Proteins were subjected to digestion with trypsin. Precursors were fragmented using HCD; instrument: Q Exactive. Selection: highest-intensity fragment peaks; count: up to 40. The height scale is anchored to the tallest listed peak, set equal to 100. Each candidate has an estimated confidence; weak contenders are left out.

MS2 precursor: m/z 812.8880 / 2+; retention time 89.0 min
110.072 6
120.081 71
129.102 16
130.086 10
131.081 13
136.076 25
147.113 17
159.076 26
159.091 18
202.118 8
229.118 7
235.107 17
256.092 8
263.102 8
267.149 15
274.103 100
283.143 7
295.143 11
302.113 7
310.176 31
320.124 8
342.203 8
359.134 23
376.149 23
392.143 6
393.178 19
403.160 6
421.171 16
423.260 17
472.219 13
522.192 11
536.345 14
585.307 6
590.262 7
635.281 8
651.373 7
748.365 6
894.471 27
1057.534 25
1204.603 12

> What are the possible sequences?
TGDFFYGWDLLYK
P(correct): 0.99

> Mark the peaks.
274.103 = b3+, 120.081 = F immonium, 310.176 = y2+, 894.471 = y7+, 159.076 = b2+, 1057.534 = y8+, 136.076 = Y immonium, 359.134 = GWD internal, 393.178 = a4+, 159.091 = W immonium, 147.113 = y1+, 235.107 = DF-CO internal, 423.260 = y3+, 421.171 = b4+, 129.102 = y1-H2O+, 267.149 = FF-CO internal, 536.345 = y4+, 131.081 = a2+, 472.219 = GWDL internal, 1204.603 = y9+, 295.143 = FF internal, 130.086 = y1-NH3+, 320.124 = GDF internal, 263.102 = DF internal, 256.092 = b3-H2O+, 342.203 = DLL internal, 651.373 = y5+, 302.113 = WD internal, 229.118 = DL internal, 403.160 = b4-H2O+

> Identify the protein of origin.
Proteasome inhibitor PI31 subunit (PI31, Q9V637), residues 9 to 21.